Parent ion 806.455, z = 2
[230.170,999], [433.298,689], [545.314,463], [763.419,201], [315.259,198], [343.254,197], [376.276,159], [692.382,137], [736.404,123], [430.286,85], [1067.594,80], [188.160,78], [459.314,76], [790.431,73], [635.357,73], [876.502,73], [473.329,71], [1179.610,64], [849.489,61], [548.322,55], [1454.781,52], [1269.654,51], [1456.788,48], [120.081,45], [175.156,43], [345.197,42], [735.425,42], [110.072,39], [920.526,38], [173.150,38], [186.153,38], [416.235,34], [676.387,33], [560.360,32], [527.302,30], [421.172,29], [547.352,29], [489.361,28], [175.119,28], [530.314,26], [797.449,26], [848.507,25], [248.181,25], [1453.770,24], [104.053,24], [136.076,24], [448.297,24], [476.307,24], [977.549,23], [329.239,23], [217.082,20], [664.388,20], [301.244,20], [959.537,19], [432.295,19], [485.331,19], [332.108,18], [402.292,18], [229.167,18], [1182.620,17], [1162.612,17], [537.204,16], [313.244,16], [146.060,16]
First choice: [TMT6plex]-ISDFAITSDGK[TMT6plex] (99%)
Modified residues: a TMT 6/10/11-plex tag on the N-terminus and a TMT 6/10/11-plex tag on K11 | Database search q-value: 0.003 | Protein's organism: Mus musculus | Precursor neutral mass: 1610.895 Da | Termini: one end was not made by the enzyme | Order not fixed by the main ion series: none
Explained peaks:
[230.170,999] [tag ion], [433.298,689] [y2], [545.314,463] [b3], [763.419,201] [b5], [315.259,198] [a1], [343.254,197] [b1], [376.276,159] [y1], [692.382,137] [b4], [736.404,123] [y5], [430.286,85] [b2], [1067.594,80] [y8], [188.160,78] [?], [459.314,76] [?], [790.431,73] [?], [635.357,73] [y4], [876.502,73] [b6], [473.329,71] [?], [1179.610,64] [b9], [849.489,61] [y6], [548.322,55] [y3], [1454.781,52] [?], [1269.654,51] [y10], [1456.788,48] [?], [120.081,45] [immonium F], [175.156,43] [?], [345.197,42] [?], [735.425,42] [a5], [110.072,39] [?], [920.526,38] [y7], [173.150,38] [?], [186.153,38] [?], [416.235,34] [?], [676.387,33] [?], [560.360,32] [?], [527.302,30] [b3-H2O], [421.172,29] [internal SDFA], [547.352,29] [?], [489.361,28] [?], [175.119,28] [?], [530.314,26] [y3-H2O], [797.449,26] [precursor-H2O²⁺], [848.507,25] [a6], [248.181,25] [?], [1453.770,24] [?], [104.053,24] [?], [136.076,24] [?], [448.297,24] [?], [476.307,24] [?], [977.549,23] [b7], [329.239,23] [?], [217.082,20] [?], [664.388,20] [a4], [301.244,20] [?], [959.537,19] [b7-H2O], [432.295,19] [?], [485.331,19] [?], [332.108,18] [?], [402.292,18] [a2], [229.167,18] [?], [1182.620,17] [y9], [1162.612,17] [?], [537.204,16] [?], [313.244,16] [?], [146.060,16] [?]

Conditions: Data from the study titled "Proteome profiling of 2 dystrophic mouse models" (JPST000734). Sample source (organism): Mus musculus. Conditions of this sample: strain: C57BL/6 background; material: tibialis anterior muscle; health: mixed: healthy and Duchenne muscular dystrophy models; time: 80 weeks of age; multiplexed genotypes: wild type, mdx, mdx52 (3 mice each); fraction: IEF fraction 25. Digested with trypsin. Peptides were fragmented with HCD and the spectra were recorded on Q Exactive.